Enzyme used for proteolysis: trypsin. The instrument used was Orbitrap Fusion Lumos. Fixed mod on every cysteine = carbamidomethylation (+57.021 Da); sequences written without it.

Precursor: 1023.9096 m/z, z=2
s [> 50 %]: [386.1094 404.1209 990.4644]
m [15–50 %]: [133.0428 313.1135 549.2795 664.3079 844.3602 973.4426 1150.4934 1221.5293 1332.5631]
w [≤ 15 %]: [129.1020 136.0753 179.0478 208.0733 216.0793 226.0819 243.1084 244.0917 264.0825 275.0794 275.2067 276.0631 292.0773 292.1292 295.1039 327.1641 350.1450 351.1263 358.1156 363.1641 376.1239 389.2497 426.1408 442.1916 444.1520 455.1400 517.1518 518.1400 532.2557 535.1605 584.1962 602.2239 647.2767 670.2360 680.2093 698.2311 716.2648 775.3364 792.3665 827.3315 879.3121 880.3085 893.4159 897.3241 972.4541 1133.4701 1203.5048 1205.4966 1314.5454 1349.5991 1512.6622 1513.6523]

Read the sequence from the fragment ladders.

Precursor record: m/z 1023.9096 | charge 2+ | neutral mass 2045.805 Da.

Starting from water plus a proton (19.018), the y series reads from the C-terminus:
y2 275.2067: +256.1889 = perhaps K + K
y3 389.2497: +114.0430 = N
y4 549.2795: +160.0298 = C(+57.02)
y5 664.3079: +115.0284 = D
y6 792.3665: +128.0586 = Q
y7 893.4159: +101.0494 = T
y8 990.4644: +97.0485 = P
y9 1150.4934: +160.0290 = C(+57.02)
y10 1221.5293: +71.0359 = A
y11 1349.5991: +128.0698 = Q
y12 1512.6622: +163.0631 = Y
Subtract the last y ion from the whole peptide (MH+): 534.15 = unidentified residues

Beginning at a proton (1.007), read the b ions from the N-terminus:
b2 244.0917: +243.0844 = a gap that may be D + Q, or E + N, or G + W (this step gives no order)
b3 404.1209: +160.0292 = C(+57.02)
b4 535.1605: +131.0396 = M
b5 698.2311: +163.0706 = Y
b7 897.3241: +199.0930 = a gap that may be A + Q (this step gives no order)

The steps fix (243.0844 Da)CMYQACPTQDCN(256.1889 Da), where a mass stands for residues that they leave open.

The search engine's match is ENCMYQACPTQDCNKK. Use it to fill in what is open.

243.0844: EN, 243.086 by calculation
256.1889: KK, 256.190 by calculation
Total: 2045.806 Da calculated, 2045.805 Da from the precursor.

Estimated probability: 99%
Fragment annotation:
mz,ion
990.4644,y8
386.1094,b3-H2O
404.1209,b3
1221.5293,y10
1150.4934,y9
133.0428,immonium C(cam)
549.2795,y4
1332.5631,y11-NH3
664.3079,y5
973.4426,y8-NH3
1133.4701,y9-NH3
226.0819,b2-H2O
792.3665,y6
244.0917,b2
442.1916,int PTQD
292.0773,int CM
517.1518,b4-H2O
275.0794,int NC
602.2239,int PTQDC
775.3364,y6-NH3
535.1605,b4
698.2311,b5
292.1292,int YQ
1512.6622,y12
680.2093,b5-H2O
893.4159,y7
455.1400,int CMY
716.2648,int PTQDCN
136.0753,immonium Y
129.1020,y1-H2O
1349.5991,y11
1203.5048,y10-H2O
264.0825,int CM-CO
389.2497,y3
647.2767,y5-NH3
972.4541,y8-H2O
897.3241,b7
376.1239,a3
275.2067,y2
518.1400,b4-NH3
363.1641,int YQA
532.2557,y4-NH3
327.1641,int PTQ
879.3121,b7-H2O
276.0631,int DC